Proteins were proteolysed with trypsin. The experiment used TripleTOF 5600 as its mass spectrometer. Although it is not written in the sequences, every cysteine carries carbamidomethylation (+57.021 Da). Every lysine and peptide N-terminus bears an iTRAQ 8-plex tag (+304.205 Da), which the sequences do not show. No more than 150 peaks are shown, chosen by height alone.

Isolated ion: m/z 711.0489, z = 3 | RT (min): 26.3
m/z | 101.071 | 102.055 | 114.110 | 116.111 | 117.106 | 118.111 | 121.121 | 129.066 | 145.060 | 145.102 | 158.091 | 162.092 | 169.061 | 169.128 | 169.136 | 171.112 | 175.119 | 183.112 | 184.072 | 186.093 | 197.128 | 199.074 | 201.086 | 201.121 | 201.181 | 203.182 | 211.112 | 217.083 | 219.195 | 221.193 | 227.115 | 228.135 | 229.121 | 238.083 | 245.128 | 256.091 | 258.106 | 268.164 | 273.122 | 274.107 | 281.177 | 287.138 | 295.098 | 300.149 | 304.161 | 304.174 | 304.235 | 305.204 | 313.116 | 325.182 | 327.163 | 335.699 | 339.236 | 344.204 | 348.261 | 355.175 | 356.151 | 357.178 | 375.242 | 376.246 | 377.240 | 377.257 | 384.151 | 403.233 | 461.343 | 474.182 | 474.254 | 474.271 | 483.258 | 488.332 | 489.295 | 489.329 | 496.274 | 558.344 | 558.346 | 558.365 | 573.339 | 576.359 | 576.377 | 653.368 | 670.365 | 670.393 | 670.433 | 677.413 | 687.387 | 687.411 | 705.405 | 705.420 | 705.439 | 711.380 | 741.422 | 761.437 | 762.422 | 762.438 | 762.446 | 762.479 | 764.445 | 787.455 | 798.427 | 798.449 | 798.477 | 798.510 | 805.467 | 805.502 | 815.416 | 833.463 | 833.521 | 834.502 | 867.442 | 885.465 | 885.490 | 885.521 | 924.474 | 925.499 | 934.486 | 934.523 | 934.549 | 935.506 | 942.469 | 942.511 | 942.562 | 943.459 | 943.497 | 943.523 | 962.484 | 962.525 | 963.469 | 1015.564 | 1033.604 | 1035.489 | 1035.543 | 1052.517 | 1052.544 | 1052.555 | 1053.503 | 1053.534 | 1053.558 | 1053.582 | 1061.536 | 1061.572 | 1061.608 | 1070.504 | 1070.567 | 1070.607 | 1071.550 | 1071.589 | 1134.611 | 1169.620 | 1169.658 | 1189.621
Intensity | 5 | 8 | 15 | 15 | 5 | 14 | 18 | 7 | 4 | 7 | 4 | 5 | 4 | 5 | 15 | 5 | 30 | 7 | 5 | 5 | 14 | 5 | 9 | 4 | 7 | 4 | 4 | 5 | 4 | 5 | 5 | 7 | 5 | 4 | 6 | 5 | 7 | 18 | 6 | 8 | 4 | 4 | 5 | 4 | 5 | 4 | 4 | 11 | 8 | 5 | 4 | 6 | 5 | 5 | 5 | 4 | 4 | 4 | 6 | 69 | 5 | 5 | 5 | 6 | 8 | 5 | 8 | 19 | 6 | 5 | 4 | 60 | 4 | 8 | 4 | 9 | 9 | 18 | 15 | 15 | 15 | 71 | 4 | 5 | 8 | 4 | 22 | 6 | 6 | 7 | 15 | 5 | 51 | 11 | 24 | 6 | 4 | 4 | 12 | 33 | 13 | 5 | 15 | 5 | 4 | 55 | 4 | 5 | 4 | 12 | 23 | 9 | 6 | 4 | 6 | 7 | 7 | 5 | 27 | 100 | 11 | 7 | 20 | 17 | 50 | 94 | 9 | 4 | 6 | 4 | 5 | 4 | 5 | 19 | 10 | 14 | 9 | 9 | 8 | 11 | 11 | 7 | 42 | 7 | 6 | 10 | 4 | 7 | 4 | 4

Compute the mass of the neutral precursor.
First m/z − 1.00728, then × 3: 2130.125 Da.

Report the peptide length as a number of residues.
19 residues in total.

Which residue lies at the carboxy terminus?
Arginine (R).

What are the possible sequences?
AISEGAEVQGSGAPVAVER
Match confidence: confident, 99%

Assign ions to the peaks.
ion	m/z
imm(Q)	101.071
imm(E)	102.055
reporter ion	114.110
reporter ion	116.111
reporter ion	117.106
reporter ion	118.111
reporter ion	121.121
GA internal	129.066
GS internal	145.060
y1-17	158.091
VA internal	171.112
y1	175.119
IS-18 internal	183.112
PV internal	197.128
AE internal	201.086
IS internal	201.121
SE internal	217.083
VQ internal	228.135
y4-17^2	229.121
EGA internal	258.106
APV internal	268.164
QGS internal	273.122
y2-17	287.138
y2	304.161
y6^2	335.699
a1	348.261
EVQ internal	357.178
b1	376.246
y3	403.233
a2	461.343
y4	474.271
b2	489.329
PVAVE internal	496.274
b3-18	558.365
y5	573.339
b3	576.359
y6-17	653.368
y6	670.393
a4	677.413
b4-18	687.387
b4	705.405
y7	741.422
b5	762.422
y8	798.449
a6	805.467
b6	833.463
y9	885.490
y10-18	924.474
y10	942.511
b7	962.525
y11-18	1052.544
y11-17	1053.534
b8	1061.572
y11	1070.567
y12	1169.620
b9	1189.621

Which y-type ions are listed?
y1, y2, y3, y4, y5, y6, y7, y8, y9, y10, y11 and y12.

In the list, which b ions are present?
b1, b2, b3, b4, b5, b6, b7, b8 and b9.

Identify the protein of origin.
Protein kinase domain-containing protein (CAMK4, A0ABI7YW22), residues 536 to 554.

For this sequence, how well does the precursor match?
Taking 711.0481 as the calculated m/z, the error equals +1.2 ppm.